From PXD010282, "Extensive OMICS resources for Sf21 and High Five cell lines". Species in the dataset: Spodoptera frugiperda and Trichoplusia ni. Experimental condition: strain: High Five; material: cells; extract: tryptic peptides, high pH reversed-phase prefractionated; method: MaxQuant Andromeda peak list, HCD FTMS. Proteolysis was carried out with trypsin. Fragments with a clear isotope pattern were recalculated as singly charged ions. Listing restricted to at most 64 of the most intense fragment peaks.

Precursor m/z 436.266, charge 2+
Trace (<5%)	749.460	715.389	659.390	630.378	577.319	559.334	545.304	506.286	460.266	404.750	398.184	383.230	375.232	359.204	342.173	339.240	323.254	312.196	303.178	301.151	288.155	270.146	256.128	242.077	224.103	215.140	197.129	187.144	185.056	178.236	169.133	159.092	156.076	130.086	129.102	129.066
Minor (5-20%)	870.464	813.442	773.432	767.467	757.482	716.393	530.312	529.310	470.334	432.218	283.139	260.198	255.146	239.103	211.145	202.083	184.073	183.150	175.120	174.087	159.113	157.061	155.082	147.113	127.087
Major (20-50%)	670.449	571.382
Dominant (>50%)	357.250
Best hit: NSVTLPLK, probability 99%
Modifications: none
Intensity explained: 59%
Cleavages seen: 7 of 7
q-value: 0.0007
Species: Trichoplusia ni
Order taken from the database: none
Labelled peaks: y1 (147.11), y2 (260.20), y3 (357.25), y4 (470.33), y5 (571.38), y6 (670.45), y7 (757.48), b2 (202.08), b3 (301.15), y1-H2O (129.10), y1-NH3 (130.09), y3-H2O (339.24), b2-H2O (184.07), b2-NH3 (185.06), b3-H2O (283.14), a2 (174.09), int(LP-CO) (183.15), int(TL-CO) (187.14), int(TL-H2O) (197.13), int(LP) (211.15), int(TL) (215.14), int(SVT-H2O) (270.15), int(SVT) (288.16)